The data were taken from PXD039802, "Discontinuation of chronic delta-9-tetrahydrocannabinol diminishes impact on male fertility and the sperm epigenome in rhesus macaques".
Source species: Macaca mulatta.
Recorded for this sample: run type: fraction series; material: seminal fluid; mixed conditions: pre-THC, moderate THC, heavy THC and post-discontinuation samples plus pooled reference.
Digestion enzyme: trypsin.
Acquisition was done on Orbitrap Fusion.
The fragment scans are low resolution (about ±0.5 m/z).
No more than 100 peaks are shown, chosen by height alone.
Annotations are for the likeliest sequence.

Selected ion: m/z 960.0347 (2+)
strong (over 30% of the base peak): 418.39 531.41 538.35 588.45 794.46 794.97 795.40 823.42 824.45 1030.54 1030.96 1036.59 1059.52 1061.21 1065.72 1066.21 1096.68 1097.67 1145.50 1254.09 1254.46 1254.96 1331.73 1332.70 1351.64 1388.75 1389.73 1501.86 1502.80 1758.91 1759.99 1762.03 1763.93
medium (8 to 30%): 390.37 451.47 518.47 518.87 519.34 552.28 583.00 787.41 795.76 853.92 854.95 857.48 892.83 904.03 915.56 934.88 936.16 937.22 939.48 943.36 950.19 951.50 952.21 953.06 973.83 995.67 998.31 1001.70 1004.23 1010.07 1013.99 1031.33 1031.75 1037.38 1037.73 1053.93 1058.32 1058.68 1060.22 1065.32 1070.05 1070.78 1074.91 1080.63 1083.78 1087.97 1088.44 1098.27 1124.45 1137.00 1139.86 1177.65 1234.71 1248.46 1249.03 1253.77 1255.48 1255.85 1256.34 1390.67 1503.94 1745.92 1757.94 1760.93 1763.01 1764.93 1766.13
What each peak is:
  823.42 y7
  1080.63 y10
  1177.65 y11
  1234.71 y12
  1331.73 y13
  1388.75 y14
  1501.86 y15
  418.39 b1
  531.41 b2
  588.45 b3
  1096.68 b9
  390.37 a1
  1389.73 y14+i
Candidate: [TMTpro]-LLGPGPAADFSVSVER (prob. 90%)
Elemental formula: C80[13C]7H140N20[15N]2O26
Theoretical neutral mass: 1918.0485 Da
Precursor error: +3.3 ppm
Matched intensity: 22%
Backbone bonds with an ion: 7 of 15
Taxon: Macaca mulatta
Observed mass: 1918.055 Da
Order not shown by the fragments: A7-D9, F10-R16